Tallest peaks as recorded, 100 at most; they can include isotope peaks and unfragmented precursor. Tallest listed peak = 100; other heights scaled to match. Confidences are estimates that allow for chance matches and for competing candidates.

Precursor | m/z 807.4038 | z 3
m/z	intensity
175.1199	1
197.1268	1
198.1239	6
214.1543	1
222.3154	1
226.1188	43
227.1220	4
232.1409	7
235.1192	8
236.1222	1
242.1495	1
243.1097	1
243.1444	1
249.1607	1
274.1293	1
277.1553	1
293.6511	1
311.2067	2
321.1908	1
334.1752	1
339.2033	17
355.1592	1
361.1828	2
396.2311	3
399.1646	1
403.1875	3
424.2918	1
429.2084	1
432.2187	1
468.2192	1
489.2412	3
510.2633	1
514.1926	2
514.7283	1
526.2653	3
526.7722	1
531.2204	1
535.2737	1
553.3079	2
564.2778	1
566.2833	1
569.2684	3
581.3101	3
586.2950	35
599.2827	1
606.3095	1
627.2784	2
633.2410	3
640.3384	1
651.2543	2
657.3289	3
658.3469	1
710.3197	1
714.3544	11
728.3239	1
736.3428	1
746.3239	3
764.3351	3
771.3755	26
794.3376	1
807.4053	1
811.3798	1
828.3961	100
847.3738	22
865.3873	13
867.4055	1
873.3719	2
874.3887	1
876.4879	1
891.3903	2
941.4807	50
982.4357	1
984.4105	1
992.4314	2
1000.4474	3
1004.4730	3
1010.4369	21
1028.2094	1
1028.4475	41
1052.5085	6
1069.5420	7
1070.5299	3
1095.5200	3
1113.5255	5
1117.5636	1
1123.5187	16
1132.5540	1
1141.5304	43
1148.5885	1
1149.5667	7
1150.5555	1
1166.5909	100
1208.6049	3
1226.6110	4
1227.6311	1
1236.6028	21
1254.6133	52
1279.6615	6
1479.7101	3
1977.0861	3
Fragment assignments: 175.12 y1, 232.14 y2, 361.18 y3, 432.22 y4, 489.24 y5, 586.30 y6, 293.65 y6^2+, 657.33 y7, 714.35 y8, 771.38 y9, 828.40 y10, 941.48 y11, 1069.54 y12, 535.27 y12^2+, 1166.59 y13, 640.34 y14^2+, 235.12 b2, 651.25 b5, 764.34 b6, 865.39 b7, 1028.45 b8, 514.73 b8^2+, 1141.53 b9, 1254.61 b10, 569.27 y6-NH3, 1052.51 y12-NH3, 526.27 y12-H2O^2+, 1148.59 y13-H2O, 1149.57 y13-NH3, 403.19 b3-H2O, 633.24 b5-H2O, 746.32 b6-H2O, 847.37 b7-H2O, 1010.44 b8-H2O, 1123.52 b9-H2O, 1236.60 b10-H2O, 736.34 a6, 1000.45 a8, 807.41 parent^3+, 198.12 internal-PQ-CO, 214.15 internal-QL-CO, 226.12 internal-PQ, 242.15 internal-QL, 243.11 internal-GGGA, 249.16 internal-YI-CO, 277.16 internal-YI, 339.20 internal-LPQ, 355.16 internal-PGAE, 399.16 internal-PWD, 514.19 internal-PWDD, 627.28 internal-PWDDI, 728.32 internal-PWDDIT, 227.12 internal-PQ isotope, 236.12 b2 isotope
Interpretation: HPWDDITYILPQLGGGAPGAEGR
Confidence: 99%
Could also be: none
Mods: none; Monoisotopic mass: 2419.1921 Da; Mass error: -1.0 ppm; Bond coverage: 19 of 22; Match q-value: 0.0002; Protein: ATP citrate synthase (BJF96_g365, A0A2J8D2Y1); Position in protein: 628-650; Order not fixed by the main ion series: H1-P2, W3-D5

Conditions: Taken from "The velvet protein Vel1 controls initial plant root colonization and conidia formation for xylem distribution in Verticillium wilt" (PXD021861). Species sampled: Verticillium dahliae JR2. The sample: strain: JR2; material: mycelium; medium: potato dextrose medium; time: 72 h growth; extract: GFP-Trap affinity pull-down. Peptides were generated by digestion with trypsin. Acquisition was done on Q Exactive HF. Charge deconvolution was applied to those fragments whose charge was readable.